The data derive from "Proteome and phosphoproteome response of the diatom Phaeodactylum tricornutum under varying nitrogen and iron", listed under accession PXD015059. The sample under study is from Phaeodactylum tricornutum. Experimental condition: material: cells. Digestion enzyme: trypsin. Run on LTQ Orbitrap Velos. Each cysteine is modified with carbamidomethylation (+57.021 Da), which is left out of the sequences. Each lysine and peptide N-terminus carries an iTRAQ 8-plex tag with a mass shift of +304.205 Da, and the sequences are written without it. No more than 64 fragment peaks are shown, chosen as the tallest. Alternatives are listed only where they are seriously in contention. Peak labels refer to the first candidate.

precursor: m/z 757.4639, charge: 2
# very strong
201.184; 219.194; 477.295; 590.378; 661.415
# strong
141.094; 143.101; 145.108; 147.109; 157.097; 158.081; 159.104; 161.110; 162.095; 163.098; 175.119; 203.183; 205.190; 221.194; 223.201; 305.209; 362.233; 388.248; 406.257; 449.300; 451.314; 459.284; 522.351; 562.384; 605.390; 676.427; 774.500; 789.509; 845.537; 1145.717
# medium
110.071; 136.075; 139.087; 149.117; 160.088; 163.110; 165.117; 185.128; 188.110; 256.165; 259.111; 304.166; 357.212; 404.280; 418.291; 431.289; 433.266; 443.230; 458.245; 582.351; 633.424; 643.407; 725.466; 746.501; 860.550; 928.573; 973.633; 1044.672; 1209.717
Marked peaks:
451.31,y1
522.35,y2
406.26,b1
477.30,b2
590.38,b3
661.42,b4
774.50,b5
845.54,b6
605.39,y3-64
676.43,y4-64
789.51,y5-64
860.55,y6-64
973.63,y7-64
1044.67,y8-64
459.28,b2-18
643.41,b4-18
928.57,b7-64
449.30,a2
562.38,a3
633.42,a4
746.50,a5
725.47,parent-64^2
256.17,ALA internal
305.21,intact tag
Call: TALALAM[Oxidation]AK (high)
Mods: oxidation on M7 | Calculated mass: 1512.9159 Da | Bonds covered: 8 of 8 | Precursor neutral mass: 1512.913 Da | Stretches of unproven order: none